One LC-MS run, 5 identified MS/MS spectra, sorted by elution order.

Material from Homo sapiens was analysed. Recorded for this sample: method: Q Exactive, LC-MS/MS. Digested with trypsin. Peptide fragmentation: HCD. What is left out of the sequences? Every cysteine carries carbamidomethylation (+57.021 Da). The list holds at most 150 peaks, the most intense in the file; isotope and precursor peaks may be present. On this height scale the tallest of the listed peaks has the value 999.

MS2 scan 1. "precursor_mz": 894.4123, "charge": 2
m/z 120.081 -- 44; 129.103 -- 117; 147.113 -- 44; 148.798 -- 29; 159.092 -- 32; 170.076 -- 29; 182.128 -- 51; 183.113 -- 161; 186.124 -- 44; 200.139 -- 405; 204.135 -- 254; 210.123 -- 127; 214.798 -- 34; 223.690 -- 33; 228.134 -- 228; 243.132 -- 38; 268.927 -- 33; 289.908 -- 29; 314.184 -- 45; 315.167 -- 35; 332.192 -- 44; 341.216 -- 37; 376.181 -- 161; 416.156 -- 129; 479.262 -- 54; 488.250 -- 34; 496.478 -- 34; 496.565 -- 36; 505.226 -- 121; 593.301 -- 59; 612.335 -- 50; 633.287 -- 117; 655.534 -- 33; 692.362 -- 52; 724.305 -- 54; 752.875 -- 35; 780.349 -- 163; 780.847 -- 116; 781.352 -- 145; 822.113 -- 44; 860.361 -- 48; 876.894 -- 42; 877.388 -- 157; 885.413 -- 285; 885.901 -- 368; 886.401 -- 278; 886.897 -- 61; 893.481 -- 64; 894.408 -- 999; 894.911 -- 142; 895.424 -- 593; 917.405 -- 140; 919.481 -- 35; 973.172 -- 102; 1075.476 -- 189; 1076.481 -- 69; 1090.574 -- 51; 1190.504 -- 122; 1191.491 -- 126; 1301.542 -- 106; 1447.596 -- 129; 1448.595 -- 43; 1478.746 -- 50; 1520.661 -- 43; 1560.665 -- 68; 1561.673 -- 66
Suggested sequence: QVIEQN(deam)GTHFQEGDGK
ID confidence: secure, 99%
Formula: C75H114N22O29
Explained intensity: 67%
Backbone bonds with an ion: 11 of 15
Peak identities: 120.081: F immonium | 129.103: y1-H2O | 147.113: y1 | 186.124: y2-H2O | 200.139: a2 | 204.135: y2 | 210.123: b2-H2O | 228.134: b2 | 243.132: IE internal | 341.216: b3 | 376.181: y4 | 505.226: y5 | 633.287: y6 | 724.305: y13²⁺ | 780.349: y7 | 781.352: y7 M+1 | 885.413: p-H2O²⁺ | 885.901: p-NH3²⁺ | 886.401: p-NH3²⁺ M+1 | 886.897: p-NH3²⁺ M+2 | 894.408: p²⁺ | 894.911: p²⁺ M+1 | 917.405: y8 | 1075.476: y10 | 1076.481: y10 M+1 | 1190.504: y11 | 1301.542: y12-NH3 | 1447.596: y13 | 1448.595: y13 M+1 | 1560.665: y14 | 1561.673: y14 M+1

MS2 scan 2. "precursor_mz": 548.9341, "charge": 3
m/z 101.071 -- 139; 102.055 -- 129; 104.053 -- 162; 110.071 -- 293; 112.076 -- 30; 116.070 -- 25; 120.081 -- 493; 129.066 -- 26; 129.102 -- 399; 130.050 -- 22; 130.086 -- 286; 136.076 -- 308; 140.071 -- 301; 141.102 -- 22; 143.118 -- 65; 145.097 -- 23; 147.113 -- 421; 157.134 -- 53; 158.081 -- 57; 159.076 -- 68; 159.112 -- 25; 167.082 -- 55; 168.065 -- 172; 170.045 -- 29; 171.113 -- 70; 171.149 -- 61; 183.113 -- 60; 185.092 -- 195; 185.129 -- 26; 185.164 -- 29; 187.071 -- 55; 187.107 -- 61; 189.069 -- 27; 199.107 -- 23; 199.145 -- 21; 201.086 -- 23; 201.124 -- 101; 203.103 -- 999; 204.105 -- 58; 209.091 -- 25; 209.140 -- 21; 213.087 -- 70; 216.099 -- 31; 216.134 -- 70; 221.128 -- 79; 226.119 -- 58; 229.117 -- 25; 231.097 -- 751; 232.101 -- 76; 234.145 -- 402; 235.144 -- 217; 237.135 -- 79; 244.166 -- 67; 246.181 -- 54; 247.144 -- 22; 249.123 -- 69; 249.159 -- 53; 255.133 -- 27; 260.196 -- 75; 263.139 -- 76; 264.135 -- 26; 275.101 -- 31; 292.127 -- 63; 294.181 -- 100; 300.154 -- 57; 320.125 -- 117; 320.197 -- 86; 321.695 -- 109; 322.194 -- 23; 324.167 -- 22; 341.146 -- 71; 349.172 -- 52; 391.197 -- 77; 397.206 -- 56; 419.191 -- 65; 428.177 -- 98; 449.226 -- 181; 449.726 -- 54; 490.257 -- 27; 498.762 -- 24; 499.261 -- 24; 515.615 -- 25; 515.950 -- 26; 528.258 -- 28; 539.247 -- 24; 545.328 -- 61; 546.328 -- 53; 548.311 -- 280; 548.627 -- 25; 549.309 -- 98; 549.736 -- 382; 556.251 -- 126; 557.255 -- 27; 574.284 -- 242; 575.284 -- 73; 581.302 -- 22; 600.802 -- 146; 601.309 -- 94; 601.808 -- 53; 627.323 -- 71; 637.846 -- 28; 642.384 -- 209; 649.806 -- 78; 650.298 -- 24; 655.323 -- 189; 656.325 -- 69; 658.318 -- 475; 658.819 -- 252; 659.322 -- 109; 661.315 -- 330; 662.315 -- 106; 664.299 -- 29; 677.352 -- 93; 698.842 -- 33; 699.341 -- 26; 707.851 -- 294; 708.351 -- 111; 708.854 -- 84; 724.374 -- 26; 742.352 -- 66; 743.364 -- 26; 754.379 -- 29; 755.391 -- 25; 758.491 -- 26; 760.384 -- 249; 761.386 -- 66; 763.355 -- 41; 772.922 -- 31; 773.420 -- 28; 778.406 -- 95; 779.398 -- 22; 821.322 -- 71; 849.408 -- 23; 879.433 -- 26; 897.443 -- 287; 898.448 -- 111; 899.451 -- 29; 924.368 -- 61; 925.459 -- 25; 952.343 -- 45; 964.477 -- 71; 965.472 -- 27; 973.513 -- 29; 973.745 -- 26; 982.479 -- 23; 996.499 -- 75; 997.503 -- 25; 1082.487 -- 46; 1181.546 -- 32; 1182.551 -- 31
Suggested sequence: TEVN(deam)GFVHVSPQDSK
ID confidence: secure, 99%
Formula: C71H109N19O26
Explained intensity: 60%
Backbone bonds with an ion: 11 of 14
Peak identities: 101.071: Q immonium | 102.055: E immonium | 110.071: H immonium | 120.081: F immonium | 129.102: y1-H2O | 130.086: y1-NH3 | 147.113: y1 | 159.112: VS-CO internal | 167.082: SP-H2O internal | 185.092: SP internal | 187.107: VS internal | 201.124: EV-CO internal | 203.103: a2 | 204.105: a2 M+1 | 209.140: VH-CO internal | 213.087: b2-H2O | 216.134: y2-H2O | 226.119: PQ internal | 229.117: EV internal | 231.097: b2 | 232.101: b2 M+1 | 234.145: y2 | 237.135: VH internal | 247.144: FV internal | 320.125: N(deam)GF internal | 324.167: HVS internal | 341.146: PQD internal | 349.172: y3 | 419.191: VN(deam)GF internal | 428.177: SPQD internal | 449.226: y8²⁺ | 449.726: y8²⁺ M+1 | 498.762: y9²⁺ | 499.261: y9²⁺ M+1 | 574.284: y5 | 575.284: y5 M+1 | 600.802: y11²⁺ | 601.309: y11²⁺ M+1 | 601.808: y11²⁺ M+2 | 649.806: y12-NH3²⁺ | 658.318: y12²⁺ | 658.819: y12²⁺ M+1 | 659.322: y12²⁺ M+2 | 661.315: y6 | 662.315: y6 M+1 | 698.842: y13-H2O²⁺ | 699.341: y13-H2O²⁺ M+1 | 707.851: y13²⁺ | 708.351: y13²⁺ M+1 | 708.854: y13²⁺ M+2 | 760.384: y7 | 761.386: y7 M+1 | 879.433: y8-H2O | 897.443: y8 | 898.448: y8 M+1 | 899.451: y8 M+2

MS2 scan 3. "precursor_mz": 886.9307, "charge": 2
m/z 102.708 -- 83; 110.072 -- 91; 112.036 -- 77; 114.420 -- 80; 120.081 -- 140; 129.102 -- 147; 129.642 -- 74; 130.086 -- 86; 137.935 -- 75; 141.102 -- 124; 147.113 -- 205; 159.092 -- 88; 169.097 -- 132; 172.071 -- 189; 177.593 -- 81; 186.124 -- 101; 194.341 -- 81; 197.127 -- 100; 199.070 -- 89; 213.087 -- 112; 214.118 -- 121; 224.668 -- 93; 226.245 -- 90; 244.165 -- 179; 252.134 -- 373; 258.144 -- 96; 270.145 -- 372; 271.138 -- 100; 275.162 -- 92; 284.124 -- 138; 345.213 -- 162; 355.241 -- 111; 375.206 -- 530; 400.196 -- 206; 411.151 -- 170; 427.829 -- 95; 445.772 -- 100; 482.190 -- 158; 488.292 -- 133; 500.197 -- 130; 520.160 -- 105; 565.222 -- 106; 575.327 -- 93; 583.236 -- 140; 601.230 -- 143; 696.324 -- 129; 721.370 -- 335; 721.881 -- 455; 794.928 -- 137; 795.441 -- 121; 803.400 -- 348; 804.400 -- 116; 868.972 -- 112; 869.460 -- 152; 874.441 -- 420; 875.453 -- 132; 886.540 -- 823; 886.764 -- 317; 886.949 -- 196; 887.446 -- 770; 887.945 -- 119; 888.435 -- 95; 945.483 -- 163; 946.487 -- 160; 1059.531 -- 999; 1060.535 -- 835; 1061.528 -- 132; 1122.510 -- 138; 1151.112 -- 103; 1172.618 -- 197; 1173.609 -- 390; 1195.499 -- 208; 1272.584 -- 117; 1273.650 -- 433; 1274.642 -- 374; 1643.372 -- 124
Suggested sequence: ESN(deam)PATINAATELDTPK
ID confidence: secure, 99%
Formula: C74H121N19O31
Explained intensity: 42%
Backbone bonds with an ion: 10 of 16
Peak identities: 129.102: y1-H2O | 130.086: y1-NH3 | 147.113: y1 | 199.070: b2-H2O | 244.165: y2 | 252.134: PAT-H2O internal | 270.145: PAT internal | 284.124: N(deam)PA internal | 345.213: y3 | 411.151: b4-H2O | 482.190: b5-H2O | 500.197: b5 | 583.236: b6-H2O | 696.324: b7-H2O | 721.370: y14²⁺ | 803.400: y7 | 804.400: y7 M+1 | 874.441: y8 | 945.483: y9 | 946.487: y9 M+1 | 1059.531: y10 | 1060.535: y10 M+1 | 1172.618: y11 | 1273.650: y12

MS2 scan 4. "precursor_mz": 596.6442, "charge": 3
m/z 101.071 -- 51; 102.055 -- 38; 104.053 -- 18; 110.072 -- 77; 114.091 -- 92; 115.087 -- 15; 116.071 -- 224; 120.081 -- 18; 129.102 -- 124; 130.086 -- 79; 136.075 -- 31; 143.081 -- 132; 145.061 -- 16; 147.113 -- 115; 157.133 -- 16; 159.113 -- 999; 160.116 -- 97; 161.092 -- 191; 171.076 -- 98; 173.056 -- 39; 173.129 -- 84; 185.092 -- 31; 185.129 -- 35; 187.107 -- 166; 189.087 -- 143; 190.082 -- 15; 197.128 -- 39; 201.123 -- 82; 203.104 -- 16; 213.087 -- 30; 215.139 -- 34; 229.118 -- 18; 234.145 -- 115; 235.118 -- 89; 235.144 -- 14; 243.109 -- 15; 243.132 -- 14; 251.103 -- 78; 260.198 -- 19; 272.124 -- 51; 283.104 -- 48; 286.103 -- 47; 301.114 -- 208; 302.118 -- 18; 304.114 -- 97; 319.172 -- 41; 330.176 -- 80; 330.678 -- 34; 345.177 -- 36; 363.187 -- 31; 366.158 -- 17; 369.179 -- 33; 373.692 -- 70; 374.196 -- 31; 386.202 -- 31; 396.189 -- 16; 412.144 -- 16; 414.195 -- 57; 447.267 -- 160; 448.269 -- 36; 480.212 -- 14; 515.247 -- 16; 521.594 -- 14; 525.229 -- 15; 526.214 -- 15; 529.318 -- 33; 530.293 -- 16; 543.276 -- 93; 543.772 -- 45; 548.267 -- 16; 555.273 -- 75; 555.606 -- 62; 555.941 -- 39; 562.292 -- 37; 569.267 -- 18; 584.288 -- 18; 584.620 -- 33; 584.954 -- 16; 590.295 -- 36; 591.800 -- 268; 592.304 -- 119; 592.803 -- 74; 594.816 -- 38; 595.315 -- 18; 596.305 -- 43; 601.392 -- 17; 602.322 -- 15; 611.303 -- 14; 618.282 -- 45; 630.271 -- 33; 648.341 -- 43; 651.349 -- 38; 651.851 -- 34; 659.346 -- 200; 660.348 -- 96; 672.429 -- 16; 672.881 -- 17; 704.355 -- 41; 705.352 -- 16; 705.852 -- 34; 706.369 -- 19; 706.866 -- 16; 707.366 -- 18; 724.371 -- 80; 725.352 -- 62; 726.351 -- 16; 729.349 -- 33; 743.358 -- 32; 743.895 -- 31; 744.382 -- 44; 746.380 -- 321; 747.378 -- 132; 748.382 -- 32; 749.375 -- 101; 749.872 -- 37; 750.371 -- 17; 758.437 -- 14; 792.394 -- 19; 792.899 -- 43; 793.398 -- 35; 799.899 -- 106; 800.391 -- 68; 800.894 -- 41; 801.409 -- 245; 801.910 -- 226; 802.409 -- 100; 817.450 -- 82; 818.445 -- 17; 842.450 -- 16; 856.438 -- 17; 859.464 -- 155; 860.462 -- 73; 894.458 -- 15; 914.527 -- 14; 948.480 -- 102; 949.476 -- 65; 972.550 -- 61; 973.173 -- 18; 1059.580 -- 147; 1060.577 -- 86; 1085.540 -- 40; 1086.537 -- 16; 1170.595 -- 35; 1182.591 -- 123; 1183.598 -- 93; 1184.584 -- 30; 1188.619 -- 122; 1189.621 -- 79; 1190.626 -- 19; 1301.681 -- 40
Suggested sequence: SVN(deam)GQIESLISPDGSRK
ID confidence: probable, 90%
Other candidates: SVNGQ(deam)IESLISPDGSRK [outside chance, 5%]
The fragments leave the site open.
Formula: C74H126N22O29
Explained intensity: 52%
Backbone bonds with an ion: 12 of 16
Peak identities, assuming the first: 101.071: Q immonium | 102.055: E immonium | 129.102: y1-H2O | 130.086: y1-NH3 | 145.061: GS internal | 147.113: y1 | 159.113: a2 | 160.116: a2 M+1 | 173.056: N(deam)G internal | 173.129: SL-CO internal | 185.092: SP internal | 187.107: b2 | 201.123: SL internal | 213.087: PD internal | 215.139: IE-CO internal | 243.132: IE internal | 272.124: VN(deam)G internal | 301.114: N(deam)GQ internal | 302.118: N(deam)GQ internal M+1 | 330.176: y6²⁺ | 330.678: y6²⁺ M+1 | 373.692: y7²⁺ | 374.196: y7²⁺ M+1 | 414.195: N(deam)GQI internal | 447.267: y4 | 448.269: y4 M+1 | 530.293: y10²⁺ | 562.292: y5 | 594.816: y11²⁺ | 595.315: y11²⁺ M+1 | 651.349: y12²⁺ | 651.851: y12²⁺ M+1 | 659.346: y6 | 660.348: y6 M+1 | 743.895: y14²⁺ | 746.380: y7 | 747.378: y7 M+1 | 748.382: y7 M+2 | 792.899: y15-NH3²⁺ | 793.398: y15-NH3²⁺ M+1 | 801.409: y15²⁺ | 801.910: y15²⁺ M+1 | 802.409: y15²⁺ M+2 | 859.464: y8 | 860.462: y8 M+1 | 894.458: p²⁺ | 972.550: y9 | 1059.580: y10 | 1060.577: y10 M+1 | 1188.619: y11 | 1189.621: y11 M+1 | 1190.626: y11 M+2

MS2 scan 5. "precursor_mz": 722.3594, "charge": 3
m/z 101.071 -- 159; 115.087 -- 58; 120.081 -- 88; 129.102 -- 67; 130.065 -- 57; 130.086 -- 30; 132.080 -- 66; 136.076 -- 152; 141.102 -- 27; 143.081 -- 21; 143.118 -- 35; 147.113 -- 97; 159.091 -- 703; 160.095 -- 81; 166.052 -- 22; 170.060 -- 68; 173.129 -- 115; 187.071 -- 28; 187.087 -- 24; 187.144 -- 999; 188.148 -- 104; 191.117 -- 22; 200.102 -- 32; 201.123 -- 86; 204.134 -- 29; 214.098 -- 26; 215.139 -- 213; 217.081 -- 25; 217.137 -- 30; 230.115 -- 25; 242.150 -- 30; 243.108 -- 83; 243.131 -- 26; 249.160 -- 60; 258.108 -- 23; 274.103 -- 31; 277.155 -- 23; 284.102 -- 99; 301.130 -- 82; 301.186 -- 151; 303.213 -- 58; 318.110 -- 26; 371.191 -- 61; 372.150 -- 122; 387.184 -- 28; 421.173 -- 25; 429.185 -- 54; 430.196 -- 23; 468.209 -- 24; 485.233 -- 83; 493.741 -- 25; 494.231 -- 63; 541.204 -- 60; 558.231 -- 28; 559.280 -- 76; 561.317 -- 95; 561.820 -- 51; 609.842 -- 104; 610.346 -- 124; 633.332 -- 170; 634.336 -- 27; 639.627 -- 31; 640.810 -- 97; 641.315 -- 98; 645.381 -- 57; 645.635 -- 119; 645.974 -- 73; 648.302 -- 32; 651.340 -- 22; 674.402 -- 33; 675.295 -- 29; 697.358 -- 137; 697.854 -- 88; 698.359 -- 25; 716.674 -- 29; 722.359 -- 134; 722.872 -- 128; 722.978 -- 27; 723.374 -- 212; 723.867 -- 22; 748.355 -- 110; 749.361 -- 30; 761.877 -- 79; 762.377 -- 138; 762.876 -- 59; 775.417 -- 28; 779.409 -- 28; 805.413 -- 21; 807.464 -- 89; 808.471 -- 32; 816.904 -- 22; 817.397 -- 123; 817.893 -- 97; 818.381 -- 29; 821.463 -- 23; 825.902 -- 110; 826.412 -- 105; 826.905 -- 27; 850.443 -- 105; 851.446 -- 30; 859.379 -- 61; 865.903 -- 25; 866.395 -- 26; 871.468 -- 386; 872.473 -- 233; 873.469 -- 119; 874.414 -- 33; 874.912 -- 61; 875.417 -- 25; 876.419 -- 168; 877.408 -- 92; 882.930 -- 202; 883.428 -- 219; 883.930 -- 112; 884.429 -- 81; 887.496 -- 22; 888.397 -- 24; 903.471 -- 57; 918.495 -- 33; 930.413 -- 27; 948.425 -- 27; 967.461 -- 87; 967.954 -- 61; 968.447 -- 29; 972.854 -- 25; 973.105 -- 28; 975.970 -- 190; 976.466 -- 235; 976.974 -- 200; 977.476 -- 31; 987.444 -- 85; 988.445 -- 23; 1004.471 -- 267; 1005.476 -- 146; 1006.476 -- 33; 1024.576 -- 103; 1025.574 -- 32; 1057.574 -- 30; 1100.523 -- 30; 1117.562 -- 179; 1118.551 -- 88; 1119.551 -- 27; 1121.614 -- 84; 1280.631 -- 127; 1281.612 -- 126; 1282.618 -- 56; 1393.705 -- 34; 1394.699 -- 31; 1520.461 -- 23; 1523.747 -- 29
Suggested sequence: TLWNQELYIQQDNSERK
ID confidence: secure, 99%
Formula: C94H145N27O32
Explained intensity: 63%
Backbone bonds with an ion: 13 of 16
Peak identities: 101.071: Q immonium | 129.102: y1-H2O | 130.086: y1-NH3 | 136.076: Y immonium | 147.113: y1 | 159.091: W immonium | 160.095: W immonium M+1 | 187.144: a2 | 188.148: a2 M+1 | 215.139: b2 | 217.081: SE internal | 230.115: QE-CO internal | 242.150: IQ internal | 243.108: NQ internal | 243.131: EL internal | 249.160: LY-CO internal | 258.108: QE internal | 277.155: LY internal | 301.130: WN internal | 303.213: y2 | 371.191: QEL internal | 372.150: NQE internal | 429.185: WNQ internal | 430.196: y7-NH3²⁺ | 485.233: NQEL internal | 493.741: y8-H2O²⁺ | 494.231: y8-NH3²⁺ | 558.231: WNQE internal | 559.280: y9²⁺ | 633.332: y5 | 634.336: y5 M+1 | 640.810: y10²⁺ | 641.315: y10²⁺ M+1 | 697.358: y11²⁺ | 697.854: y11²⁺ M+1 | 698.359: y11²⁺ M+2 | 716.674: p-NH3³⁺ | 722.359: p³⁺ | 748.355: y6 | 749.361: y6 M+1 | 761.877: y12²⁺ | 762.377: y12²⁺ M+1 | 762.876: y12²⁺ M+2 | 816.904: y13-H2O²⁺ | 817.397: y13-NH3²⁺ | 817.893: y13-NH3²⁺ M+1 | 825.902: y13²⁺ | 859.379: y7-NH3 | 874.414: y14-NH3²⁺ | 874.912: y14-NH3²⁺ M+1 | 875.417: y14-NH3²⁺ M+2 | 876.419: y7 | 882.930: y14²⁺ | 883.428: y14²⁺ M+1 | 883.930: y14²⁺ M+2 | 884.429: y14²⁺ M+3 | 967.461: y15-NH3²⁺ | 967.954: y15-NH3²⁺ M+1 | 975.970: y15²⁺ | 976.466: y15²⁺ M+1 | 976.974: y15²⁺ M+2 | 977.476: y15²⁺ M+3 | 987.444: y8-NH3 | 988.445: y8-NH3 M+1 | 1004.471: y8 | 1005.476: y8 M+1 | 1006.476: y8 M+2 | 1100.523: y9-NH3 | 1117.562: y9 | 1280.631: y10 | 1393.705: y11 | 1394.699: y11 M+1